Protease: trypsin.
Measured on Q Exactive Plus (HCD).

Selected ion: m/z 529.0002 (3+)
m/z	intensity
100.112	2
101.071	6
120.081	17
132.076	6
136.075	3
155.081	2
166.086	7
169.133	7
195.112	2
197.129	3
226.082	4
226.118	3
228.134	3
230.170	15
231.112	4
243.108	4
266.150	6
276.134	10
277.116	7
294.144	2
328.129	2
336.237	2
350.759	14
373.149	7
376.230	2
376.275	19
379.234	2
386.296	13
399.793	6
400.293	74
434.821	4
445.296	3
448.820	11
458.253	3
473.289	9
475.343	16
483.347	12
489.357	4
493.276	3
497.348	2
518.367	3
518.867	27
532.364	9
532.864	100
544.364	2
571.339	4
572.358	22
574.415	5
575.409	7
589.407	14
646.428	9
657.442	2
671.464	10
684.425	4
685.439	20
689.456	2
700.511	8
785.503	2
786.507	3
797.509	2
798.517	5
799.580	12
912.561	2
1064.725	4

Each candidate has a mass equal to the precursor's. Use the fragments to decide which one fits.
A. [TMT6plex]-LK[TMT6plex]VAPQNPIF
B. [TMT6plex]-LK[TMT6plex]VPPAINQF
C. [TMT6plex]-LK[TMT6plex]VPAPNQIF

B: [TMT6plex]-LK[TMT6plex]VPPAINQF. Matched ions (b and y): 6 for A, 12 for B and 8 for C.

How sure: high, 99%
Assigned peaks:
- immonium Q, 101.071
- immonium F, 120.081
- y1, 166.086
- internal VP-CO, 169.133
- internal PP, 195.112
- internal VP, 197.129
- internal IN, 228.134
- whole tag, 230.170
- internal NQ, 243.108
- internal PPA, 266.150
- y2-H2O, 276.134
- y2-NH3, 277.116
- y2, 294.144
- b2²⁺, 350.759
- internal PPAI, 379.234
- b3²⁺, 400.293
- b4²⁺, 448.820
- internal PPAIN, 493.276
- b5²⁺, 497.348
- b6²⁺, 532.864
- b7²⁺, 589.407
- b8²⁺, 646.428
- b2, 700.511
- b3, 799.580
- b6, 1064.725